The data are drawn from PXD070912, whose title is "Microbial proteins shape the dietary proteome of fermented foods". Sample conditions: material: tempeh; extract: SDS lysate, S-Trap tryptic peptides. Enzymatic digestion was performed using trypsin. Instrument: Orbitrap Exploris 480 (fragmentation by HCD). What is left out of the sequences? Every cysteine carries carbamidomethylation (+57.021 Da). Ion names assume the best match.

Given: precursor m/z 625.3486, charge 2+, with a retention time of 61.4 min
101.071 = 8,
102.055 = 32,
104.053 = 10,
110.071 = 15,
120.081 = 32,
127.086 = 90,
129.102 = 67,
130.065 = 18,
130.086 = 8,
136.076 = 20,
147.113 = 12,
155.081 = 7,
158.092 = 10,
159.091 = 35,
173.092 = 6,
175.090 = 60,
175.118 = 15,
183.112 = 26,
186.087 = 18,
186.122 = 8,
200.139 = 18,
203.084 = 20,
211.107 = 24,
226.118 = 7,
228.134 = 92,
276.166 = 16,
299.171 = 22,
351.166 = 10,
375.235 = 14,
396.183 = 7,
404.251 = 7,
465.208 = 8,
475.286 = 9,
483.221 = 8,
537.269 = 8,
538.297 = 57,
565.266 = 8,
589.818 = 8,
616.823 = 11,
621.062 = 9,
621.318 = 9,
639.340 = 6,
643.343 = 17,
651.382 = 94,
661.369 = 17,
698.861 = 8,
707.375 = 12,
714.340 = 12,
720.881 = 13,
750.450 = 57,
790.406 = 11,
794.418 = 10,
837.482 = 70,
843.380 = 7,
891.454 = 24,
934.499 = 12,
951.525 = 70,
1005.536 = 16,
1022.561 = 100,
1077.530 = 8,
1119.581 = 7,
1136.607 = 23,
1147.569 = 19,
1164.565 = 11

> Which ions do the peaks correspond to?
175.118 → y(1) +R
276.166 → y(2) +T
375.235 → y(3) +V
538.297 → y(4) +Y
651.382 → y(5) +I
750.450 → y(6) +V
837.482 → y(7) +S
951.525 → y(8) +N
1022.561 → y(9) +A
1136.607 → y(10) +N
228.134 → b(2) +LN
299.171 → b(3) +A
158.092 → y(1)-NH3
934.499 → y(8)-NH3
1005.536 → y(9)-NH3
1119.581 → y(10)-NH3
211.107 → b(2)-NH3
396.183 → b(4)-NH3
483.221 → b(5)-NH3
200.139 → a(2)
186.087 → internal NA
136.076 → imm. Y

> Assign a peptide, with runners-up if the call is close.
LNANSVIYVTR [0.99]

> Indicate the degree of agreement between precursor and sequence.
We calculate m/z 625.3486, so the error is 0.0 ppm.

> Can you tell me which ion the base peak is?
mz=1022.561; ion=y(9); description=the last 9 residues (ANSVIYVTR), charge 1+

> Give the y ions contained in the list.
y1, y2, y3, y4, y5, y6, y7, y8, y9 and y10.

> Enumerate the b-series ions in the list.
b2 and b3.